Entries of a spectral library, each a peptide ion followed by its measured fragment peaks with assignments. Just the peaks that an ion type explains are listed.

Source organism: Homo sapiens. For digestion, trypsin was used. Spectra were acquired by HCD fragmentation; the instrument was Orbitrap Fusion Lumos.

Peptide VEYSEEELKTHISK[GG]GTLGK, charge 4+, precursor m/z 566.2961
x=201.1230 y=909 [a2]
x=204.1337 y=170 [y2]
x=229.1177 y=550 [b2]
x=459.2757 y=184 [y8^2]
x=624.3356 y=419 [y16^3]
x=678.6905 y=1000 [y17^3]
x=698.9175 y=234 [y12^2]
x=763.4334 y=169 [y13^2]
x=763.9390 y=266 [y13^2+i]
x=804.4561 y=374 [y7]
x=827.9599 y=377 [y14^2]
x=828.4593 y=475 [y14^2+i]
x=892.4818 y=265 [y15^2]
x=892.9850 y=503 [y15^2+i]
x=917.5400 y=199 [y8]
x=935.9983 y=679 [y16^2]
Match probability: 0.90
Could also be: VEYSEEELKTHISKGTLGK[GG], 0.10